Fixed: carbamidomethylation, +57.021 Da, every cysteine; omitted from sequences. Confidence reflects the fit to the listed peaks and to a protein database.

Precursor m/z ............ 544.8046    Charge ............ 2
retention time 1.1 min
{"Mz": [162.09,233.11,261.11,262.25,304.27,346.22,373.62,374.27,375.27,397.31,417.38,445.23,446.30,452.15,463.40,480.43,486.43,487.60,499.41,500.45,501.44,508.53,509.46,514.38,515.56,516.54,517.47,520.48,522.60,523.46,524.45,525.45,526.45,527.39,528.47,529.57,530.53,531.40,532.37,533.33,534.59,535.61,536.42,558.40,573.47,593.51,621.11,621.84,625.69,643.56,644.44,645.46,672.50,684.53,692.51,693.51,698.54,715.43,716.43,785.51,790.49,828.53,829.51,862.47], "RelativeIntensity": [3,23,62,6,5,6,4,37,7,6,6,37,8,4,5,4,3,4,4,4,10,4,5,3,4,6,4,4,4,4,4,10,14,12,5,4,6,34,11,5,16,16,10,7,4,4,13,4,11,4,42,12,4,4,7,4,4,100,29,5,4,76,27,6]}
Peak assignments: 162.09 = a1, 233.11 = a2, 261.11 = b2, 304.27 = y2, 346.22 = a3, 374.27 = b3, 375.27 = b3 M+1, 445.23 = b4, 446.30 = b4 M+1, 514.38 = y4-NH3, 531.40 = y4, 532.37 = y4 M+1, 535.61 = precursor-H2O 2+, 558.40 = b5, 644.44 = y5, 645.46 = y5 M+1, 672.50 = b6, 715.43 = y6, 716.43 = y6 M+1, 785.51 = b7, 828.53 = y7, 829.51 = y7 M+1
Top hit: [Delta:H(2)C(2)]-YAIALNLER
Reliability: 85%
Close rivals: something unlisted (15%)
PTMs: an acetaldehyde adduct on the N-terminus; Calculated mass: 1087.6026 Da; Precursor mass error: -7.3 ppm; Explained intensity: 69%; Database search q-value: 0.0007; Precursor neutral mass: 1087.595 Da

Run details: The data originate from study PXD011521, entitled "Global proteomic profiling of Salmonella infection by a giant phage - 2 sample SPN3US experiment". Peptides were produced with trypsin as the protease. MS used: LTQ Orbitrap Velos. Expect fragment mass errors of up to 0.5 m/z.